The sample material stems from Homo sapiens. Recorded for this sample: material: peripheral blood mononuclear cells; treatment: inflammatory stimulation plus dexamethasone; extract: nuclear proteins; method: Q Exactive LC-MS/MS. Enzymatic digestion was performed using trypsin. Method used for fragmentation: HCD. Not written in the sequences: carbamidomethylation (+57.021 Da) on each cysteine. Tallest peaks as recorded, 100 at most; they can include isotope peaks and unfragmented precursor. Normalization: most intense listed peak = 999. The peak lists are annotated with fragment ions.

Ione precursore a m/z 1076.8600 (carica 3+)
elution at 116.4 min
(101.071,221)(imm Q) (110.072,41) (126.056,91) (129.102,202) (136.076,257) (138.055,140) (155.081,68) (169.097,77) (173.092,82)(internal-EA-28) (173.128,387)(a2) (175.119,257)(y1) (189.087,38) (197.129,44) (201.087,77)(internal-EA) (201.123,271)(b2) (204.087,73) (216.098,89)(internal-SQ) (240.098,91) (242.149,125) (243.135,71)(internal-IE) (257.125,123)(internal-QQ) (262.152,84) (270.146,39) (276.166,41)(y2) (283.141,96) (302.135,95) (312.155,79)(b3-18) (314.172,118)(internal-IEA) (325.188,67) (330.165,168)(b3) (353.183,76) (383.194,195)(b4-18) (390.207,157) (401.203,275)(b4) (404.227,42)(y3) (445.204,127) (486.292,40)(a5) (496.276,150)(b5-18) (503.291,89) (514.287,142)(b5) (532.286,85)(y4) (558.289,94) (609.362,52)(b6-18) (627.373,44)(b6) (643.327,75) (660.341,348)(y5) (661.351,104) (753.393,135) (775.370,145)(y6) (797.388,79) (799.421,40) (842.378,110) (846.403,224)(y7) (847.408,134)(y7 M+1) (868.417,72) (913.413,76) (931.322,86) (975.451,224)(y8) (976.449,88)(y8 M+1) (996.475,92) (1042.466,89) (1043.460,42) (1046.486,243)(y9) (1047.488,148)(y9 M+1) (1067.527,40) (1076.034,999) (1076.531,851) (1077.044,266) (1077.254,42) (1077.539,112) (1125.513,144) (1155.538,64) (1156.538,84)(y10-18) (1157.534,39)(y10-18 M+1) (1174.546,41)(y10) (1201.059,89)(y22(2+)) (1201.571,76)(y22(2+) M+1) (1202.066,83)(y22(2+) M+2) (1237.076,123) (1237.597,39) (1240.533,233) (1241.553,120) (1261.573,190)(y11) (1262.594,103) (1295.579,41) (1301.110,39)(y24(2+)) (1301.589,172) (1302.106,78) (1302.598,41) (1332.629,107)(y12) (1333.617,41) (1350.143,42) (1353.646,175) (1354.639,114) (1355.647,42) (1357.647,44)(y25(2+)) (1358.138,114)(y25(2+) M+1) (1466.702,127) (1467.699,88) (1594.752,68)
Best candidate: SIEALLEAGQARDAQDVQASQAEADQQQTR via the M+1 peak, 85%
Formula: C130H215N43O53; Calculated monoisotopic mass: 3226.5450 Da; Share of listed intensity explained: 43%; Source protein: Ribosome-binding protein 1 (RRBP1, Q9P2E9); Measured neutral mass: 3227.558 Da (M+1 peak); Stretches of unproven order: S1-I2, E7-A8, G9-Q18